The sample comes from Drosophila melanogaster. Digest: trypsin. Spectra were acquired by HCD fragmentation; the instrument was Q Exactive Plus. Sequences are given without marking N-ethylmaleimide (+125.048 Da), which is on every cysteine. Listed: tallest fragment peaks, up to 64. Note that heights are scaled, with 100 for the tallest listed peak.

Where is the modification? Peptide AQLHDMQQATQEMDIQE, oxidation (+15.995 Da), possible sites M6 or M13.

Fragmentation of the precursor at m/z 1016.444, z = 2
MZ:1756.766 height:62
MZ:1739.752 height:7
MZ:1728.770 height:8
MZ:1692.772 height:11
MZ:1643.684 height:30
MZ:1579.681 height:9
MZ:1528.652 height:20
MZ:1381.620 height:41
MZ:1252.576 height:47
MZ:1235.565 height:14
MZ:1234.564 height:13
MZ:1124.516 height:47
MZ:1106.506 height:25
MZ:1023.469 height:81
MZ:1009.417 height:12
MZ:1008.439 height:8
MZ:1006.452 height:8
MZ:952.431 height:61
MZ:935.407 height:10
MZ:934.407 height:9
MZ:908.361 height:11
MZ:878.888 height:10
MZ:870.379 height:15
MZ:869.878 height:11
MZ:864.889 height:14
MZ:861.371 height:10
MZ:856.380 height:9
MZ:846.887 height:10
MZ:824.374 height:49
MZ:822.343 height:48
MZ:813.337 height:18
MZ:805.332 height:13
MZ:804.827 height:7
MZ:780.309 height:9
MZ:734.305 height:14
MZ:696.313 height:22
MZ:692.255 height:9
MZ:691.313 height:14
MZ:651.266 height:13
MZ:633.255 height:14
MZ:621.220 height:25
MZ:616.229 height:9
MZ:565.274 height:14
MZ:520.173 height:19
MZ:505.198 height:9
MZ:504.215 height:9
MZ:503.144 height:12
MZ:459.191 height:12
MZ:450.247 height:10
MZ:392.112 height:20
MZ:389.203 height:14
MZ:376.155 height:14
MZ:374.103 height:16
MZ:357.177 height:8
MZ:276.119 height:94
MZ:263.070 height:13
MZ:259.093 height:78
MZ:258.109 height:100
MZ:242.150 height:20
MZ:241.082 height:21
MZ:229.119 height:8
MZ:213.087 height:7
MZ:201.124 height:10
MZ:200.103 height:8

Result: site M13, AQLHDMQQATQEM(ox)DIQE. Localization to M13 is in line with b(7) at 824.374, b(8) at 952.431 and b(9) at 1023.469; localization to M6 is not.

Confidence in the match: almost certain
Assignments: 276.119 y(2) | 389.203 y(3) | 651.266 y(5) | 780.309 y(6) | 908.361 y(7) | 1009.417 y(8) | 200.103 b(2) | 450.247 b(4) | 565.274 b(5) | 696.313 b(6) | 824.374 b(7) | 952.431 b(8) | 1023.469 b(9) | 1124.516 b(10) | 1252.576 b(11) | 1381.620 b(12) | 691.313 b(12)(2+) | 1528.652 b(13) | 1643.684 b(14) | 822.343 b(14)(2+) | 1756.766 b(15) | 878.888 b(15)(2+) | 258.109 y(2)-H2O | 259.093 y(2)-NH3 | 633.255 y(5)-H2O | 935.407 b(8)-NH3 | 1106.506 b(10)-H2O | 1234.564 b(11)-H2O | 1579.681 b(14)-CH4SO | 813.337 b(14)-H2O(2+) | 1692.772 b(15)-CH4SO | 1739.752 b(15)-NH3 | 869.878 b(15)-H2O(2+) | 870.379 b(15)-NH3(2+) | 1728.770 a(15) | 201.124 internal-DI-CO | 229.119 internal-DI | 242.150 internal-QL | 263.070 internal-M(ox)D | 357.177 internal-DIQ | 374.103 internal-EM(ox)D-H2O | 376.155 internal-M(ox)DI | 392.112 internal-EM(ox)D | 504.215 internal-M(ox)DIQ | 505.198 internal-EM(ox)DI | 520.173 internal-QEM(ox)D | 1235.565 b(11)-H2O isotope